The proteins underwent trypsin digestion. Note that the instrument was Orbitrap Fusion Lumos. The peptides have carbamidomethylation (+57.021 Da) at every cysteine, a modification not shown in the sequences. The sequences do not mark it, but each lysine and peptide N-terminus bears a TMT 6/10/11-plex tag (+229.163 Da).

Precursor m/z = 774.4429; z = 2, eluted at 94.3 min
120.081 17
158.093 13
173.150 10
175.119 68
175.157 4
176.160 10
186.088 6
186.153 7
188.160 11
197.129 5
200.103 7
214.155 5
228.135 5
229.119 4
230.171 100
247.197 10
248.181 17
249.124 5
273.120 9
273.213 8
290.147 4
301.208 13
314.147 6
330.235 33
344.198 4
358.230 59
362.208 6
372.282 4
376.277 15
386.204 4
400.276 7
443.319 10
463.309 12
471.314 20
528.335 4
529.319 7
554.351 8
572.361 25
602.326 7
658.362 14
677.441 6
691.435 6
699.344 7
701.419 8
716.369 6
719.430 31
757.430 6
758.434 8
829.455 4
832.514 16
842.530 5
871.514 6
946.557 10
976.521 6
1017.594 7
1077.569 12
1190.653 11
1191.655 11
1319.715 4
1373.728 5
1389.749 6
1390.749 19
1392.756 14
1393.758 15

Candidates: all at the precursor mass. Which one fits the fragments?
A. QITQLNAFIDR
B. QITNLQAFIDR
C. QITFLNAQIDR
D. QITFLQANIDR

Option: C; peptide: QITFLNAQIDR.

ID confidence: 99%
Ions assigned: cleaved tag 230.171 | y1 175.119 | b1 358.230 | a1 330.235 | b4 719.430 | b3 572.361 | b2 471.314 | immonium F 120.081 | b5 832.514 | y1-NH3 158.093 | y9 1077.569 | y10 M+1 1191.655 | y10 1190.653 | a2 443.319 | b6 946.557 | y2-NH3 273.120 | b4-H2O 701.419 | b3-H2O 554.351 | AQ internal 200.103 | y5 602.326 | y6-NH3 699.344 | b7 1017.594 | ITF internal 362.208 | NA internal 186.088 | a4 691.435 | y6 716.369 | NAQ internal 314.147 | y8 976.521 | LN internal 228.135 | TF internal 249.124 | y2 290.147 | ITF-H2O internal 344.198 | y7 829.455 | ID internal 229.119 | y3-NH3 386.204
Apparently also in the isolation window: AVEEVITISK (2+), giving y1 376.277 | b2 400.276 | y2 463.309 | b3 529.319 | b4 658.362 | y4 677.441 | b5 757.430